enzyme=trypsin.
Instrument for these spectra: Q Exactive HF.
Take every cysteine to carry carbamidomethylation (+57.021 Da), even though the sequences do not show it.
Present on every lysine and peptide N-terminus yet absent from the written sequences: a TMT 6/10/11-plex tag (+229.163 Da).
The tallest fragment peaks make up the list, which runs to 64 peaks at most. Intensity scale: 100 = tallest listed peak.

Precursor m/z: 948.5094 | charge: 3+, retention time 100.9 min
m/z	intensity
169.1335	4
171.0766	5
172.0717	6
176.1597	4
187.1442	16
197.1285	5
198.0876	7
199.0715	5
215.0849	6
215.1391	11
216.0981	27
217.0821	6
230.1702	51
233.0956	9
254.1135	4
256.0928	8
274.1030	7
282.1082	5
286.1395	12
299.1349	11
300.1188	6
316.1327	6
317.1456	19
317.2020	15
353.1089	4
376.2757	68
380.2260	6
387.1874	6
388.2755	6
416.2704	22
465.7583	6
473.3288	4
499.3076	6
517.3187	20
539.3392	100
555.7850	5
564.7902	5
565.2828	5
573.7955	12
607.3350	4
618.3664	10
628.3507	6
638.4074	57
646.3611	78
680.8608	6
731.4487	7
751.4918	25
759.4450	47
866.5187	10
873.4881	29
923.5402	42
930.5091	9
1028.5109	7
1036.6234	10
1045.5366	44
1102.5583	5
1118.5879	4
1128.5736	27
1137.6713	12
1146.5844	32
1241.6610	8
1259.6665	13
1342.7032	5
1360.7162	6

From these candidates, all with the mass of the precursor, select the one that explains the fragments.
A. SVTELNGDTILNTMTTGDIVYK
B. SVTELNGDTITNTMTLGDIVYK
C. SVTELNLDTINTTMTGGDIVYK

B.

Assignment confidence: 99%
Annotated peaks: 376.28 -> y1, 539.34 -> y2, 638.41 -> y3, 751.49 -> y4, 866.52 -> y5, 923.54 -> y6, 1036.62 -> y7, 1137.67 -> y8, 317.20 -> b1, 416.27 -> b2, 517.32 -> b3, 646.36 -> b4, 759.45 -> b5, 873.49 -> b6, 930.51 -> b7, 1045.54 -> b8, 1146.58 -> b9, 1259.67 -> b10, 1360.72 -> b11, 499.31 -> b3-H2O, 628.35 -> b4-H2O, 1028.51 -> b8-NH3, 1128.57 -> b9-H2O, 1241.66 -> b10-H2O, 1342.70 -> b11-H2O, 388.28 -> a2, 618.37 -> a4, 731.45 -> a5, 1118.59 -> a9, 172.07 -> internal-NG, 187.14 -> internal-TI-CO, 197.13 -> internal-TI-H2O, 198.09 -> internal-TN-H2O, 199.07 -> internal-DT-H2O, 215.08 -> internal-TM-H2O, 215.14 -> internal-TI, 216.10 -> internal-TN, 217.08 -> internal-DT, 233.10 -> internal-TM, 256.09 -> internal-GDT-H2O, 274.10 -> internal-GDT, 286.14 -> internal-LGD, 299.13 -> internal-TNT-H2O, 317.15 -> internal-TNT, 387.19 -> internal-GDTI, 230.17 -> intact tag